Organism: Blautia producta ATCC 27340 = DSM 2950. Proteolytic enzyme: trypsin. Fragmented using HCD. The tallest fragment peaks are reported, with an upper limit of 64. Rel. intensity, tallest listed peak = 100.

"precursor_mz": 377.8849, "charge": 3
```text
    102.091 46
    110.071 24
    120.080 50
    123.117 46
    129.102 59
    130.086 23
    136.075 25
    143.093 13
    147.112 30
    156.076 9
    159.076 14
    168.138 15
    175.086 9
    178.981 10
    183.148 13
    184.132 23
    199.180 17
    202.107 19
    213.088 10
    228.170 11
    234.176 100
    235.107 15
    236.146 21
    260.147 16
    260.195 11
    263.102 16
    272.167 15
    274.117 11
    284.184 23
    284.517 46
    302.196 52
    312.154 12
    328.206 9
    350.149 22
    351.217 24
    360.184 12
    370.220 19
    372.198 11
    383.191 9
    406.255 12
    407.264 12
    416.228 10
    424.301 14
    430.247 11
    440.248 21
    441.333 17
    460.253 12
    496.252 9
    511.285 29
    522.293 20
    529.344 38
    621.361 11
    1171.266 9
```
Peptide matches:
1) KPDVAVDFLK, 0.99
Modifications: none; Chemical formula: C53H86N12O15; Monoisotopic mass: 1130.6336 Da; Matched intensity: 23%; Bond coverage: 6 of 9; Protein: Extracellular solute-binding protein (GXM18_25160, A0ABX6JE70); Order not shown by the fragments: K1-V4
Matched peaks:
y1 147.112
y2 260.195
y3 407.264
y4 522.293
y5 621.361
b4 440.248
b5 511.285
y1-H2O 129.102
y1-NH3 130.086
imm. F 120.080